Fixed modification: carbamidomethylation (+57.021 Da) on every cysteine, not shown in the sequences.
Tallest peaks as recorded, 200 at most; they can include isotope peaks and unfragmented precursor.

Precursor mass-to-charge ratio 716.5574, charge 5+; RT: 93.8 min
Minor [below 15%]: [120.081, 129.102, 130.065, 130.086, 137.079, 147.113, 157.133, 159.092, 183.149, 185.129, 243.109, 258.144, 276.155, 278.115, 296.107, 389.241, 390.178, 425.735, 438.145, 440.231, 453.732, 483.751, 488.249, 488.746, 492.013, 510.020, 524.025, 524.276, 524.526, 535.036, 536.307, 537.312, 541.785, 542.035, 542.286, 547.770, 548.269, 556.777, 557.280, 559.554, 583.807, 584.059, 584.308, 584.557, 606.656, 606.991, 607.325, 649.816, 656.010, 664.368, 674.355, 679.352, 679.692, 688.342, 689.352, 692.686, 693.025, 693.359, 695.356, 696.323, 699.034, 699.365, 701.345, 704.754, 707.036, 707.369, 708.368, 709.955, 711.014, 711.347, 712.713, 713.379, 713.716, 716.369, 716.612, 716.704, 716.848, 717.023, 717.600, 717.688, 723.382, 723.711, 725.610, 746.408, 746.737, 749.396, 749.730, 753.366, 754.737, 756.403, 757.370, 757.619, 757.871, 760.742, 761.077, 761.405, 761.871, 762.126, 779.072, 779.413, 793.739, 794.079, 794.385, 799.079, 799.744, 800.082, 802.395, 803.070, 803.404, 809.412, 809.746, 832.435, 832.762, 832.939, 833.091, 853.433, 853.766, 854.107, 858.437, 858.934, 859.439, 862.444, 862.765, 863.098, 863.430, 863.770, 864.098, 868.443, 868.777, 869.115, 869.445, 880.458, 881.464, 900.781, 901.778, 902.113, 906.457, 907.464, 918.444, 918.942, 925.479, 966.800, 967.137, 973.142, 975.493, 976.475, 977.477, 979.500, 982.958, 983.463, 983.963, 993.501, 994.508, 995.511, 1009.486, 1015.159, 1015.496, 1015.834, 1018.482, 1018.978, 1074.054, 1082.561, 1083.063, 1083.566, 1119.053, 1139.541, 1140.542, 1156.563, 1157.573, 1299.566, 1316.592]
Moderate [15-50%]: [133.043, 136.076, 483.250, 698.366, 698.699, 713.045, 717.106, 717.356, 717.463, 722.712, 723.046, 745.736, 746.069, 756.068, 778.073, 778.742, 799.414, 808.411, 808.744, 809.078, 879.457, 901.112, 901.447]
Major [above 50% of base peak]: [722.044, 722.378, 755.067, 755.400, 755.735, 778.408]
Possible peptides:
1. AHRTLRDDEGFLLRHFAGAVCYNTNQFIEK, 99%
PTMs: only the fixed ones | Molecular formula: C158H240N48O46S | Intensity explained: 62% | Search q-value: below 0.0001 | Taxon: Trichoplusia ni | Order not shown by the fragments: A1-D7, G10-F11, L12-H15, F16-A17
Annotated peaks:
* 120.08 = Imm-F
* 129.10 = y1-H2O
* 130.09 = y1-NH3
* 133.04 = Imm-C(cam)
* 136.08 = Imm-Y
* 137.08 = Imm-Y M+1
* 147.11 = y1
* 243.11 = NQ internal
* 258.14 = y2-H2O
* 276.16 = y2
* 278.12 = YN internal
* 389.24 = y3
* 390.18 = NQF internal
* 425.74 = b7 2+
* 438.15 = CYN internal
* 440.23 = y7 2+
* 483.25 = b8 2+
* 483.75 = b8 2+ M+1
* 488.25 = y8-H2O 2+
* 488.75 = y8-H2O 2+ M+1
* 536.31 = y4
* 537.31 = y4 M+1
* 547.77 = b9 2+
* 548.27 = b9 2+ M+1
* 606.66 = b15 3+
* 606.99 = b15 3+ M+1
* 607.33 = b15 3+ M+2
* 649.82 = b11 2+
* 664.37 = y5
* 679.35 = b17 3+
* 679.69 = b17 3+ M+1
* 698.37 = b18 3+
* 698.70 = b18 3+ M+1
* 699.03 = b18 3+ M+2
* 699.37 = b18 3+ M+3
* 722.04 = b19 3+
* 722.38 = b19 3+ M+1
* 722.71 = b19 3+ M+2
* 723.05 = b19 3+ M+3
* 755.07 = b20 3+
* 755.40 = b20 3+ M+1
* 755.74 = b20 3+ M+2
* 756.07 = b20 3+ M+3
* 778.41 = y6
* 779.41 = y6 M+1
* 808.41 = b21 3+
* 808.74 = b21 3+ M+1
* 809.08 = b21 3+ M+2
* 809.41 = b21 3+ M+3
* 832.44 = b14-NH3 2+
* 832.94 = b14-NH3 2+ M+1
* 862.77 = b22 3+
* 863.10 = b22 3+ M+1
* 863.43 = b22 3+ M+2
* 863.77 = b22 3+ M+3
* 879.46 = y7
* 880.46 = y7 M+1
* 881.46 = y7 M+2
* 900.78 = b23 3+
* 901.11 = b23 3+ M+1
* 901.45 = b23 3+ M+2
* 901.78 = b23 3+ M+3
* 975.49 = y8-H2O
* 976.48 = y8-NH3
* 977.48 = y8-NH3 M+1
* 993.50 = y8
* 994.51 = y8 M+1
* 995.51 = y8 M+2
* 1015.16 = b26 3+
* 1015.50 = b26 3+ M+1
* 1015.83 = b26 3+ M+2
* 1074.05 = b19-NH3 2+
* 1082.56 = b19 2+
* 1083.06 = b19 2+ M+1
* 1083.57 = b19 2+ M+2
* 1139.54 = y9-NH3
* 1140.54 = y9-NH3 M+1
* 1156.56 = y9
* 1157.57 = y9 M+1
* 1299.57 = y10-NH3
* 1316.59 = y10

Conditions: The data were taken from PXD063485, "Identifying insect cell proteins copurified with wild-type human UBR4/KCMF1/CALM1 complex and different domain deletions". The biological source of the sample is Trichoplusia ni. Sample conditions: strain: High Five cells; material: purified recombinant human UBR4/KCMF1/CALM1 complex with copurified insect proteins; extract: HisTrap affinity and size-exclusion purification. Digest: trypsin. MS2 spectra: HCD, acquired on Orbitrap Exploris 480.